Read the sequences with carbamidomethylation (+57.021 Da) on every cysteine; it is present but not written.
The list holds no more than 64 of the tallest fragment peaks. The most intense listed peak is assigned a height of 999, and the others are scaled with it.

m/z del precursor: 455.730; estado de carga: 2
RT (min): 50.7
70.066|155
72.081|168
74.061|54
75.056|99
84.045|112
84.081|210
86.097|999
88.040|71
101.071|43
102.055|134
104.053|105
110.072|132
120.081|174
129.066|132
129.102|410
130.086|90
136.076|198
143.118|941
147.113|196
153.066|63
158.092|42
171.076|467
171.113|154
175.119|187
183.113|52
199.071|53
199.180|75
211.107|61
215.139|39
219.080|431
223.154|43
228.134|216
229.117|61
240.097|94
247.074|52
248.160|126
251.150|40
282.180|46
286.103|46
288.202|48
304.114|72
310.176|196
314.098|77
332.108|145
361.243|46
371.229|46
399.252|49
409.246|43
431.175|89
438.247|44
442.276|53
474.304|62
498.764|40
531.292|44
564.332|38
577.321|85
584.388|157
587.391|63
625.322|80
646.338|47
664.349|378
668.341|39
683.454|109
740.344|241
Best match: GIDSEVYK (prob. 98%)
Chemical formula: C40H63N9O15 | Theoretical neutral mass: 909.4444 Da | Backbone bonds with an ion: 5 of 7 | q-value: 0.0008 | Source protein: Potassium/sodium hyperpolarization-activated cyclic nucleotide-gated channel 2 (Hcn2, O88703) | Species: Mus musculus | Precursor neutral mass: 909.445 Da | Residues whose order the peaks leave open: G1-I2, S4-E5
Peaks accounted for: y1+ 147.113 | y2+ 310.176 | y3+ 409.246 | y5+ 625.322 | y6+ 740.344 | b2+ 171.113 | y1-H2O+ 129.102 | y1-NH3+ 130.086 | a2+ 143.118 | internal-DSE-H2O 314.098 | internal-DSE 332.108 | internal-DSEV 431.175 | imm V 72.081 | imm E-H2O 84.045 | imm K-NH3 84.081 | imm L/I 86.097 | imm D 88.040 | imm E 102.055 | imm Y 136.076

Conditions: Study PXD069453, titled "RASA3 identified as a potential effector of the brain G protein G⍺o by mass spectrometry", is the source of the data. Species sampled: Mus musculus. Experimental condition: material: whole brain lysate immunoprecipitate; treatment: anti-Gαo IP, GTPγS; dose: 100 µM nucleotide; extract: gel plug in-gel tryptic digest. Protein digestion was performed with trypsin. Mass spectrometer used: Q Exactive Plus.